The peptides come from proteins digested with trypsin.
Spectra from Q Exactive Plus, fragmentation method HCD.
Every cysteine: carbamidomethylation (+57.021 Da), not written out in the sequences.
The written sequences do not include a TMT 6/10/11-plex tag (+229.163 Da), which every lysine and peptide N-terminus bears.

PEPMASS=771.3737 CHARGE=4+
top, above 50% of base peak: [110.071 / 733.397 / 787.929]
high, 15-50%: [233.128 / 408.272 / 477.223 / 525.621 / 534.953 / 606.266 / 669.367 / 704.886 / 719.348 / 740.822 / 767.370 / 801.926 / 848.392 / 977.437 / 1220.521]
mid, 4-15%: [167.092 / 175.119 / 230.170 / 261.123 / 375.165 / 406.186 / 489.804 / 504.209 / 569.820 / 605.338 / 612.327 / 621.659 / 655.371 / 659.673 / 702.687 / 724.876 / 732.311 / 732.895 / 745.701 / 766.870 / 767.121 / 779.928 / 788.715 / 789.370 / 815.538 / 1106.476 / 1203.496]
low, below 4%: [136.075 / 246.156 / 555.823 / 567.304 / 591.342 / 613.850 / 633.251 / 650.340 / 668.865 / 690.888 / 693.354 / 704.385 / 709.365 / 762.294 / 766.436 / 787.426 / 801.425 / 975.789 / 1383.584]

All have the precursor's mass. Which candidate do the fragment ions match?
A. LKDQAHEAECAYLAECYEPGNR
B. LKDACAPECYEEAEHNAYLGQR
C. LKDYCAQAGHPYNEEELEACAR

LKDYCAQAGHPYNEEELEACAR, option C.

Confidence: 99%
Annotated peaks: 110.071 = immonium H | 136.075 = immonium Y | 175.119 = y1 | 230.170 = intact tag | 233.128 = int. PY-CO | 246.156 = y2 | 261.123 = int. PY | 375.165 = int. PYN | 406.186 = y3 | 408.272 = b3++ | 477.223 = y4 | 489.804 = b4++ | 504.209 = int. PYNE | 534.953 = b10+++ | 567.304 = b11+++ | 569.820 = b5++ | 605.338 = b6++ | 606.266 = y5 | 621.659 = b12+++ | 633.251 = int. PYNEE | 659.673 = b13+++ | 669.367 = b7++ | 702.687 = b14+++ | 704.886 = b8++ | 719.348 = y6 | 724.876 = b9-NH3++ | 732.311 = y12-NH3++ | 733.397 = b9++ | 740.822 = y12++ | 745.701 = b15+++ | 762.294 = int. PYNEEE | 766.870 = parent-H2O++++ | 767.121 = parent-NH3++++ | 767.370 = parent-NH3++++ M+1 | 788.715 = b16+++ | 801.926 = b10++ | 815.538 = b3 | 848.392 = y7 | 977.437 = y8 | 1106.476 = y9 | 1203.496 = y10-NH3 | 1220.521 = y10 | 1383.584 = y11